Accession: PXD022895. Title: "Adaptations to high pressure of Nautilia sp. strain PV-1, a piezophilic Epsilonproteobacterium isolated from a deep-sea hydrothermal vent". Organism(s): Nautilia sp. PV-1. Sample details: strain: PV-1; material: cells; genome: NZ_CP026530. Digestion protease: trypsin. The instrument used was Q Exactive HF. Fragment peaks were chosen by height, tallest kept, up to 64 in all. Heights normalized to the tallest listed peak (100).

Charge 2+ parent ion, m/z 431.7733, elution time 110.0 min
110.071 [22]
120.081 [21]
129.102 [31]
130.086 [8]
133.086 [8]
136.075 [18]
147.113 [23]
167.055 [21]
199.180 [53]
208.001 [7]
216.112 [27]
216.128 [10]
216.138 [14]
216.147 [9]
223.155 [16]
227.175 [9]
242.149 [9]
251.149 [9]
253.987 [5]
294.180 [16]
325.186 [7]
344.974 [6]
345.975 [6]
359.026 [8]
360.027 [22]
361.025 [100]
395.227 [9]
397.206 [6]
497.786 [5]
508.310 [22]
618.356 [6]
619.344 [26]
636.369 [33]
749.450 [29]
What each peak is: 147.113: y1; 294.180: y2; 395.227: y3; 508.310: y4; 636.369: y5; 749.450: y6; 227.175: b2; 129.102: y1-H2O; 130.086: y1-NH3; 618.356: y5-H2O; 619.344: y5-NH3; 199.180: a2; 242.149: LQ internal; 120.081: imm F
Interpretation: ILQLTFK
Confidence in the match: near certain
PTMs: none
Molecular formula: C42H71N9O10
Error: -0.4 ppm
Intensity explained: 48%
Cleavages seen: 6 of 6
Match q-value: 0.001
From protein: RNA polymerase sigma factor SigA (sigA, B9L8S3)
Protein positions: 233-239
Measured neutral mass: 861.532 Da
Residues whose order the peaks leave open: none